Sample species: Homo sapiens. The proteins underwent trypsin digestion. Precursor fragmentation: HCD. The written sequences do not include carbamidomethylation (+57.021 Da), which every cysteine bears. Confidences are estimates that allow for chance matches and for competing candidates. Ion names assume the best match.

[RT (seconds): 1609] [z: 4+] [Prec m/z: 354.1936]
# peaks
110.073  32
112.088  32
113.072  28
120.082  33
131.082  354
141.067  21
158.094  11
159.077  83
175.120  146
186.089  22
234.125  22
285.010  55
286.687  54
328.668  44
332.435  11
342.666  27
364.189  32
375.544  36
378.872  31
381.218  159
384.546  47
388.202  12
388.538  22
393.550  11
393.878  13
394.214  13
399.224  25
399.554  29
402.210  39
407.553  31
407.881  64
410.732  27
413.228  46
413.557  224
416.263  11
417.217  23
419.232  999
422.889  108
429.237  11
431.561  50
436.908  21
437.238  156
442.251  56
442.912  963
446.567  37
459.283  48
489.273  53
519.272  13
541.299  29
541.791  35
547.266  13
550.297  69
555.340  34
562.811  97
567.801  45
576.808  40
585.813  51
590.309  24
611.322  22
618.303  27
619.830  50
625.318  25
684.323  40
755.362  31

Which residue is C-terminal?
The residue is arginine (R).

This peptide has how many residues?
It contains 11 residues.

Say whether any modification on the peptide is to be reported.
Nope.

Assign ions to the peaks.
110.07 is immonium H, 112.09 is immonium R-NH3, 120.08 is immonium F, 131.08 is a2, 141.07 is b2-H2O, 158.09 is y1-NH3, 159.08 is b2, 175.12 is y1, 186.09 is internal AN, 286.69 is y4++, 332.44 is y10++++, 381.22 is y8+++, 410.73 is y6-H2O++, 419.23 is y9+++, 442.25 is y3-NH3, 442.91 is y10+++, 459.28 is y3, 489.27 is y7-NH3++, 547.27 is internal NFRE, 555.34 is y4-NH3, 562.81 is y8-NH3++, 611.32 is b10-H2O++, 619.83 is y9-NH3++

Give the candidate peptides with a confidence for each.
SANFREHIQRR
Estimated probability: 0.98